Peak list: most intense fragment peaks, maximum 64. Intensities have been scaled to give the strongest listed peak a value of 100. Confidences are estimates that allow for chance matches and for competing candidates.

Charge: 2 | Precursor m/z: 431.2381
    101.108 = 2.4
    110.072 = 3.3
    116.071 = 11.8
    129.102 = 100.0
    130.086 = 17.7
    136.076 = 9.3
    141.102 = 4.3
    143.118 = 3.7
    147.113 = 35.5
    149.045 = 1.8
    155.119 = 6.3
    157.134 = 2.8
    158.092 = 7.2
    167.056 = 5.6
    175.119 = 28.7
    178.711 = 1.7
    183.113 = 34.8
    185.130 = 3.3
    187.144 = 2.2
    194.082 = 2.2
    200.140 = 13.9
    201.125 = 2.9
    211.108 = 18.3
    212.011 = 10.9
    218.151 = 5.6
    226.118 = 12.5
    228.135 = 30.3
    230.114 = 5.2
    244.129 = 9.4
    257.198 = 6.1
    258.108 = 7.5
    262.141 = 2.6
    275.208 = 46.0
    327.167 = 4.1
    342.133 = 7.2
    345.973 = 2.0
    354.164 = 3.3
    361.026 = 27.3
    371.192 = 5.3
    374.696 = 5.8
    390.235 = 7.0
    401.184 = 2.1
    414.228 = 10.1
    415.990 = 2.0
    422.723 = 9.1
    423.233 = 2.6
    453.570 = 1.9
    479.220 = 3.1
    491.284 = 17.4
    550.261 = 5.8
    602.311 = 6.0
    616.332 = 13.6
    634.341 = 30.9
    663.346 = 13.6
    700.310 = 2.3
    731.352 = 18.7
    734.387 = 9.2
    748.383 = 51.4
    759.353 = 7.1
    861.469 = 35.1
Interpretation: LNE[Methyl]TDKK, probable
PTMs: methylation on E3 | Elemental formula: C36H64N10O14 | Calculated mass: 860.4603 Da | Explained intensity: 64% | From protein: Small ribosomal subunit protein uS19 (rpsS, P21476) | Taxon: Bacillus subtilis | Precursor neutral mass: 860.462 Da | Residues the ladder does not order: none
Fragment ions:
    101.108 = 2.4 <immonium K>
    110.072 = 3.3 <none>
    116.071 = 11.8 <none>
    129.102 = 100.0 <y1-18>
    130.086 = 17.7 <y1-17>
    136.076 = 9.3 <none>
    141.102 = 4.3 <none>
    143.118 = 3.7 <none>
    147.113 = 35.5 <y1>
    149.045 = 1.8 <none>
    155.119 = 6.3 <none>
    157.134 = 2.8 <none>
    158.092 = 7.2 <none>
    167.056 = 5.6 <none>
    175.119 = 28.7 <none>
    178.711 = 1.7 <none>
    183.113 = 34.8 <none>
    185.130 = 3.3 <none>
    187.144 = 2.2 <none>
    194.082 = 2.2 <none>
    200.140 = 13.9 <a2>
    201.125 = 2.9 <none>
    211.108 = 18.3 <b2-17>
    212.011 = 10.9 <none>
    218.151 = 5.6 <none>
    226.118 = 12.5 <none>
    228.135 = 30.3 <b2>
    230.114 = 5.2 <internal NE[Methyl]-28>
    244.129 = 9.4 <internal DK>
    257.198 = 6.1 <y2-18>
    258.108 = 7.5 <internal NE[Methyl]>
    262.141 = 2.6 <none>
    275.208 = 46.0 <y2>
    327.167 = 4.1 <none>
    342.133 = 7.2 <none>
    345.973 = 2.0 <none>
    354.164 = 3.3 <b3-17>
    361.026 = 27.3 <none>
    371.192 = 5.3 <b3>
    374.696 = 5.8 <y6(2+)>
    390.235 = 7.0 <y3>
    401.184 = 2.1 <none>
    414.228 = 10.1 <none>
    415.990 = 2.0 <none>
    422.723 = 9.1 <precursor-17(2+)>
    423.233 = 2.6 <none>
    453.570 = 1.9 <none>
    479.220 = 3.1 <none>
    491.284 = 17.4 <y4>
    550.261 = 5.8 <none>
    602.311 = 6.0 <none>
    616.332 = 13.6 <y5-18>
    634.341 = 30.9 <y5>
    663.346 = 13.6 <none>
    700.310 = 2.3 <none>
    731.352 = 18.7 <y6-17>
    734.387 = 9.2 <none>
    748.383 = 51.4 <y6>
    759.353 = 7.1 <none>
    861.469 = 35.1 <precursor>

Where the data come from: The specimen is from Bacillus subtilis subsp. subtilis str. 168. Proteolysis: trypsin. Acquisition instrument: Q Exactive.